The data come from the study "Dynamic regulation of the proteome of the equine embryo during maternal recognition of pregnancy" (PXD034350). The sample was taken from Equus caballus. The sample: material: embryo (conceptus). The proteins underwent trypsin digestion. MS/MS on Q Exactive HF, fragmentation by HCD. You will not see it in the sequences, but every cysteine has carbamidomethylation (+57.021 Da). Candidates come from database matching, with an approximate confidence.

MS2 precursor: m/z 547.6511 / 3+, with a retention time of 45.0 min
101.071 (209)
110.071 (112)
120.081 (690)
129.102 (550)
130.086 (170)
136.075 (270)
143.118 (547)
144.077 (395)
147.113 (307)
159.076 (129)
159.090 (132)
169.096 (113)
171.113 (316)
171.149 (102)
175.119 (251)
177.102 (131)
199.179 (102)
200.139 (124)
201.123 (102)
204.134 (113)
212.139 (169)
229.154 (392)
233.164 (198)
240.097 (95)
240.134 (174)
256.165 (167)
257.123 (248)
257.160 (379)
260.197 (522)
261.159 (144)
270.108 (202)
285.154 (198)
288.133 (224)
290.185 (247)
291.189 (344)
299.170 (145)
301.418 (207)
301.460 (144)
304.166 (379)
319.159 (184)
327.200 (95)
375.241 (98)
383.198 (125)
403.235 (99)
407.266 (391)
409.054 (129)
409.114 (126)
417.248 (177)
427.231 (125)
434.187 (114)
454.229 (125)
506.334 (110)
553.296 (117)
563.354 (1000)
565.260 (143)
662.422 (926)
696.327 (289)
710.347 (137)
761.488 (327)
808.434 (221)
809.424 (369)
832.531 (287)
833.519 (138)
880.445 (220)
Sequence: AVQQPDGLAVVGVFLK (very high)
Monoisotopic mass: 1639.9297 Da | Precursor mass error: +1.1 ppm | Bond coverage: 12 of 15 | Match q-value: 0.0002 | Protein match: Carbonic anhydrase (CA2, F6YS25) | Protein positions: 222-237 | Order not fixed by the main ion series: A1-V2, P5-G7
Annotation:
- 147.113: y1
- 260.197: y2
- 407.266: y3
- 204.134: y3++
- 506.334: y4
- 563.354: y5
- 662.422: y6
- 761.488: y7
- 832.531: y8
- 171.113: b2
- 299.170: b3
- 427.231: b4
- 696.327: b7
- 809.424: b8
- 880.445: b9
- 129.102: y1-H2O
- 130.086: y1-NH3
- 143.118: a2
- 233.164: int(FL-CO)
- 256.165: int(VVG)
- 257.123: int(QQ)
- 261.159: int(FL)
- 270.108: int(PDG)
- 304.166: int(GVF)
- 327.200: int(AVVG)
- 403.235: int(VGVF)
- 417.248: int(GVFL)
- 454.229: int(PDGLA)
- 553.296: int(PDGLAV)
- 101.071: Imm-Q
- 120.081: Imm-F